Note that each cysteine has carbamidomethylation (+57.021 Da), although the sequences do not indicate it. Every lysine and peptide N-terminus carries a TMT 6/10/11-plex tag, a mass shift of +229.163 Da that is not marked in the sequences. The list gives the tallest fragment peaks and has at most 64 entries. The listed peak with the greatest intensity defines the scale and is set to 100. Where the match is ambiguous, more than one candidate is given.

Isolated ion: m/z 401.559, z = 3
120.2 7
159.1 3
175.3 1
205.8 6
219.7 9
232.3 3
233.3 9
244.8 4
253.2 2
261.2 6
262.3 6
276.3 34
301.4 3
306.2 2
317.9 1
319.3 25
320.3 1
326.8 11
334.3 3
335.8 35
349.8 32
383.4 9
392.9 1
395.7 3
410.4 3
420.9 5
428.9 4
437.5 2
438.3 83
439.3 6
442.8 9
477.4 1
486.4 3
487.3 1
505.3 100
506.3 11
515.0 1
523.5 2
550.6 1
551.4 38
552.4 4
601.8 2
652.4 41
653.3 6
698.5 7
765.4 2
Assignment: AHLFWSGR
Est. probability: 0.99
Competing matches: n/a
Calculated mass: 1201.6559 Da
Protein: Vacuolar protein sorting-associated protein 35 (VPS35, Q96QK1)
Protein positions: 674-681
Protein's organism: Homo sapiens
Measured neutral mass: 1201.655 Da
Termini: one end was not made by the enzyme
Order not shown by the fragments: A1-H2, G7-R8
Interpreted peaks:
mz,ion
120.2,imm F
159.1,imm W
219.7,b2 2+
232.3,y2
276.3,b3 2+
319.3,y3
326.8,y5 2+
349.8,b4 2+
383.4,y6 2+
410.4,a2
438.3,b2
439.3,b2 13C
442.8,b5 2+ or y7-H2O 2+
486.4,b6 2+
505.3,y4
506.3,y4 13C
551.4,b3
552.4,b3 13C
652.4,y5
653.3,y5 13C
698.5,b4
765.4,y6

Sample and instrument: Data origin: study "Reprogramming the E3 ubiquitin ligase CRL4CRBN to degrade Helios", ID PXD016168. The biological material was derived from Homo sapiens. Digestion was done with trypsin. MS2 spectra: CID, acquired on Orbitrap Fusion Lumos. Fragment tolerance: 0.5 m/z.